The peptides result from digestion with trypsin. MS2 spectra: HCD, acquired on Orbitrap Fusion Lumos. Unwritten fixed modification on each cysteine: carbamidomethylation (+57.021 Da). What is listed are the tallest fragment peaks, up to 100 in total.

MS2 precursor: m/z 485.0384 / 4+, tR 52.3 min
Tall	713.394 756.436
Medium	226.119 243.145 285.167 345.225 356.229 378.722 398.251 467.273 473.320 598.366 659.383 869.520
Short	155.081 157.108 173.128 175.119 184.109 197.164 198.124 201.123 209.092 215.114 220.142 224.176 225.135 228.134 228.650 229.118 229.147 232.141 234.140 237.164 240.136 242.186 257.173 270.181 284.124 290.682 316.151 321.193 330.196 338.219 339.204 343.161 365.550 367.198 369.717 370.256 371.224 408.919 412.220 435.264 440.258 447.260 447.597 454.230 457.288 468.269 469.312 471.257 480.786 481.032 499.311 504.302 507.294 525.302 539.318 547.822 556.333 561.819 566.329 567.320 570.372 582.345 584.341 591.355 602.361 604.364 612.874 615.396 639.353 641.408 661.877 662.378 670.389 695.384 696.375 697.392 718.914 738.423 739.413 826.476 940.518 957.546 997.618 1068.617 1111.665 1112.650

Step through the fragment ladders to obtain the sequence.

Precursor m/z 485.0384, charge 4+, neutral mass 1936.124 Da.

y-ion series, C-terminus onward, starting at 19.018 (water plus a proton):
y1 175.119: +156.101 = R
y2 232.141: +57.022 = G
y3 345.225: +113.084 = L/I
y4 473.320: +128.095 = K
y5 602.361: +129.041 = E
y6 659.383: +57.022 = G
y7 756.436: +97.053 = P
y8 869.520: +113.084 = L/I
y9 997.618: +128.098 = K
y10 1111.665: +114.047 = N
Delta (MH+ - last y): 825.47 = a gap of unknown composition

Stepping through the b ions from the N-terminus, beginning from a proton (1.007):
b2 285.167: +284.160 = a gap, perhaps Q + R
b3 398.251: +113.084 = L/I
b5 598.366: +200.115 = a gap, perhaps L/I + S, or T + V
b6 713.394: +115.028 = D
b7 826.476: +113.082 = L/I
b8 940.518: +114.042 = N
b9 1068.617: +128.099 = K

From these steps alone: <gap 284.160>L<gap 200.115>DLNKLPGEKLGR. Any L could be I.

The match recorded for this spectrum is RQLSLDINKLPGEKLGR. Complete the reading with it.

Gap 284.160 -> RQ (284.160)
Gap 200.115 -> SL (200.116)
Its calculated mass is 1936.122 Da, and the precursor gives 1936.124.

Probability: 99%
Labelled peaks:
  756.44 y7
  713.39 b6
  378.72 y7^2
  345.23 y3
  869.52 y8
  243.15 b4^2
  398.25 b3
  467.27 b4-H2O
  356.23 internal-INK
  598.37 b5
  285.17 b2
  473.32 y4
  659.38 y6
  201.12 internal-LS
  556.33 y10^2
  232.14 y2
  435.26 y8^2
  570.37 a5
  826.48 b7
  370.26 a3
  499.31 y9^2
  229.12 internal-LD
  940.52 b8
  670.39 y12^2
  739.41 y7-NH3
  412.22 internal-PGEK
  284.12 internal-PGE
  547.82 y10-NH3^2
  175.12 y1
  234.14 b4-H2O^2
  591.36 b10^2
  602.36 y5
  582.35 b10-H2O^2
  469.31 internal-INKL
  738.42 y7-H2O
  321.19 y6-H2O^2
  612.87 y11^2
  316.15 internal-SLD
  408.92 y11^3
  371.22 y10^3
  997.62 y9
  173.13 internal-LS-CO
  480.79 p-NH3^4
  525.30 internal-PGEKL
  695.38 b6-H2O
  662.38 y12-NH3^2 13C
  228.65 y4-NH3^2
  447.60 y12^3 13C
  1068.62 b9
  228.13 internal-IN
  661.88 y12-NH3^2
  157.11 y1-H2O
  343.16 internal-DIN
  604.36 y11-NH3^2
  471.26 internal-DINK
  155.08 internal-PG
  237.16 y4^2
  369.72 y7-H2O^2
  447.26 y12^3
  1111.67 y10
  330.20 y6^2
  290.68 b5-H2O^2
  257.17 a2
  215.11 y2-NH3
  242.19 internal-KL